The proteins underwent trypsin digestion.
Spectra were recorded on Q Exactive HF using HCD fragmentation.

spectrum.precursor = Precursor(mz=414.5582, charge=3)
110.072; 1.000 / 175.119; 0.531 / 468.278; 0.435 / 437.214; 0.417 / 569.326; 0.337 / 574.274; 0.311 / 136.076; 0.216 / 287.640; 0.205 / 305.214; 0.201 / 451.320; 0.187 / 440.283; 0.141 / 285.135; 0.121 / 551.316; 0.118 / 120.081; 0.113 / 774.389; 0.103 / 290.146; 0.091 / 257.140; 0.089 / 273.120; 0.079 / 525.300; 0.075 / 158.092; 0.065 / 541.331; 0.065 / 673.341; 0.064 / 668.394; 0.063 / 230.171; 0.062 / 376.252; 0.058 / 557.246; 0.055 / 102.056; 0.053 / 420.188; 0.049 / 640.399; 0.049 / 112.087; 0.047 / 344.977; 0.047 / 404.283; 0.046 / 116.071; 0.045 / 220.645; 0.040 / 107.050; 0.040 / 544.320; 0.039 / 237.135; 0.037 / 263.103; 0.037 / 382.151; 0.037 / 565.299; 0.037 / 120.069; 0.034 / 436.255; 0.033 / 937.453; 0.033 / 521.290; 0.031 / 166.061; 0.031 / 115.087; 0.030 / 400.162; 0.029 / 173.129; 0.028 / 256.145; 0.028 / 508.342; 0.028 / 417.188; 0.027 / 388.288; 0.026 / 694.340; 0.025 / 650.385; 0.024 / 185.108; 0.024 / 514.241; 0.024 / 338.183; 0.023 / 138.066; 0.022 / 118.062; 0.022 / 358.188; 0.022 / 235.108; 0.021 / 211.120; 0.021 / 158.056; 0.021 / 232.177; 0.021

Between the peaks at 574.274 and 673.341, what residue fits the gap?
For a gap of 99.067, the match is valine (V), with residue mass 99.068.

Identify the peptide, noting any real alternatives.
(tmtpro)-YTVHFDR
Estimated probability: 99%

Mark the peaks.
Imm-H at 110.072 | y1 at 175.119 | b1 at 468.278 | y3 at 437.214 | b2 at 569.326 | y4 at 574.274 | Imm-Y at 136.076 | y4++ at 287.640 | whole tag at 305.214 | a1 at 440.283 | internal HF at 285.135 | b2-H2O at 551.316 | Imm-F at 120.081 | y6 at 774.389 | y2 at 290.146 | internal HF-CO at 257.140 | y2-NH3 at 273.120 | y1-NH3 at 158.092 | a2 at 541.331 | y5 at 673.341 | b3 at 668.394 | y4-NH3 at 557.246 | y3-NH3 at 420.188 | a3 at 640.399 | Imm-R-NH3 at 112.087 | internal VH at 237.135 | internal FD at 263.103 | internal HFD at 400.162 | b3-H2O at 650.385 | internal TVH at 338.183 | internal FD-CO at 235.108